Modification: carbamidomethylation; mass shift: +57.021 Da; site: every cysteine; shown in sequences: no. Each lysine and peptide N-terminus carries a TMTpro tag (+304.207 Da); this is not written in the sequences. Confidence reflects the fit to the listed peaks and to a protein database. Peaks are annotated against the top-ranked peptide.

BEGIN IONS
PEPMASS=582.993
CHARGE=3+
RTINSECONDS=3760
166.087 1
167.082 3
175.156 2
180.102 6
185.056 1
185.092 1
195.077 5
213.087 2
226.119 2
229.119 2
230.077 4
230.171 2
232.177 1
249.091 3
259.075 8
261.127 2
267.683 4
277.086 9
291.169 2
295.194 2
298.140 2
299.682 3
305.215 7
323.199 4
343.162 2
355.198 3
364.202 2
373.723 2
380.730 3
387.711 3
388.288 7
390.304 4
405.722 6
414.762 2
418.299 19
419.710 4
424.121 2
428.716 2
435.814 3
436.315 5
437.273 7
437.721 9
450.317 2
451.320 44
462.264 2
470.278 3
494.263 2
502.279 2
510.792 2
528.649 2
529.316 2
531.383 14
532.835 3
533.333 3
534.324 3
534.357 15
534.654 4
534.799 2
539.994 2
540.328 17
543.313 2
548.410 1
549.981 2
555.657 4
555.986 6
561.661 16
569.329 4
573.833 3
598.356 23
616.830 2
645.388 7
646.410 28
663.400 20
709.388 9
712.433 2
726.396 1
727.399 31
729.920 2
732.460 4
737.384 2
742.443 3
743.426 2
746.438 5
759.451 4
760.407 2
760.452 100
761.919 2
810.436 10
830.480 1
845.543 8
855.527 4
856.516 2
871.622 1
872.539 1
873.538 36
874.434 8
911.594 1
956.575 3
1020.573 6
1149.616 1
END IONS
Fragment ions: y1 (451.320); y2 (598.356); y2++ (299.682); y3 (727.399); y3++ (364.202); y4 (874.434); y4++ (437.721); y5++ (494.263); b1 (418.299); b2 (531.383); b3 (646.410); b4 (760.452); b5 (873.538); b6 (1020.573); b7 (1149.616); y2-CH4SO (534.357); y2-CH4SO++ (267.683); y2-NH3++ (291.169); y3-CH4SO (663.400); y3-H2O (709.388); y3-H2O++ (355.198); y4-CH4SO (810.436); y4-CH4SO++ (405.722); y4-H2O++ (428.716); y5-CH4SO++ (462.264); b4-H2O (742.443); b4-NH3 (743.426); b5-H2O (855.527); b5-NH3 (856.516); b6-CH4SO (956.575); a1 (390.304); a4 (732.460); a5 (845.543); precursor-CH4SO+++ (561.661); internal-LD (229.119); internal-DN (230.077); internal-M(ox)E-CO (249.091); internal-M(ox)E-H2O (259.075); internal-LM(ox) (261.127); internal-M(ox)E (277.086); internal-LDN (343.162); internal-M(ox)EM(ox) (424.121); intact tag (305.215)
Candidate peptides:
1) ILDNLM(ox)EM(ox)K [secure, 99%]
Mods: oxidation on M6 and oxidation on M8 | Theoretical neutral mass: 1745.9553 Da | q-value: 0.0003 | Observed mass: 1745.957 Da | Order not shown by the fragments: none

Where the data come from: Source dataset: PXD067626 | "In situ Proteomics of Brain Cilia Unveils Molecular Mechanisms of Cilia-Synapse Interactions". Species of origin: Mus musculus. The sample: extract: streptavidin-enriched biotinylated proteins; fraction: fraction 7. Enzyme used for proteolysis: trypsin. The fragmentation method was HCD.